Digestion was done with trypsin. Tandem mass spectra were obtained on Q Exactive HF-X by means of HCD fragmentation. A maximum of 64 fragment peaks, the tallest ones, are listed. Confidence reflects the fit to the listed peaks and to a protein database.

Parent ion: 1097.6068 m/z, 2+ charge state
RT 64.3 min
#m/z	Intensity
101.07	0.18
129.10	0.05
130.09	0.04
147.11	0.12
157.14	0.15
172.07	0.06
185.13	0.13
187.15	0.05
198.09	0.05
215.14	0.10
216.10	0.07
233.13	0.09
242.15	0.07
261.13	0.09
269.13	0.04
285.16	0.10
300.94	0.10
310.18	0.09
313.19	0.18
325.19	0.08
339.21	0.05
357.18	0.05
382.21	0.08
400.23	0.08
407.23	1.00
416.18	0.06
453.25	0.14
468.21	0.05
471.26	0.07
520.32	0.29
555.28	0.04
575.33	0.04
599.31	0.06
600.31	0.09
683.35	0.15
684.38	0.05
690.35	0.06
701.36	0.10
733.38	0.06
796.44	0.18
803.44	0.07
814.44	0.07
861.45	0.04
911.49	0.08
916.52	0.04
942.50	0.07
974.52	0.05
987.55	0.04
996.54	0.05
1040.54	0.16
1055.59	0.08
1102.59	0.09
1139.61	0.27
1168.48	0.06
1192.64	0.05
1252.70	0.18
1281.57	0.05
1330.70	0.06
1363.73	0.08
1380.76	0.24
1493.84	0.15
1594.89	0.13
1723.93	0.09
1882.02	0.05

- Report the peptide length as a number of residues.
  19 residues long.

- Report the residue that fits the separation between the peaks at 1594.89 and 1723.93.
  The two peaks differ by 129.04; this matches glutamate (E), residue mass 129.04.

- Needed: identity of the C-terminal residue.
  Lysine (K)

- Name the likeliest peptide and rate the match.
  1) AIQSAETLQIVEDLYLPYK | 90%

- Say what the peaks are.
  101.07 (Q immonium) | 129.10 (y1-H2O) | 130.09 (y1-NH3) | 147.11 (y1) | 157.14 (a2) | 185.13 (b2) | 187.15 (int. TL-CO) | 198.09 (int. QS-H2O) | 215.14 (int. TL) | 216.10 (int. QS) | 233.13 (int. PY-CO) | 242.15 (int. IQ) | 261.13 (int. PY) | 310.18 (y2) | 313.19 (b3) | 382.21 (b4-H2O) | 400.23 (b4) | 407.23 (y3) | 416.18 (int. QSAE) | 453.25 (b5-H2O) | 471.26 (b5) | 520.32 (y4) | 600.31 (b6) | 701.36 (b7) | 814.44 (b8) | 911.49 (y7) | 942.50 (b9) | 996.54 (y17-H2O 2+) | 1040.54 (y8) | 1055.59 (b10) | 1139.61 (y9) | 1252.70 (y10) | 1363.73 (y11-NH3) | 1380.76 (y11) | 1493.84 (y12) | 1594.89 (y13) | 1723.93 (y14) | 1882.02 (y16)

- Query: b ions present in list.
  b2, b3, b4, b5, b6, b7, b8, b9 and b10.

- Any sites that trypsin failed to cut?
  Missed sites: 0.

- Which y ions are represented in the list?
  y1, y2, y3, y4, y7, y8, y9, y10, y11, y12, y13, y14 and y16.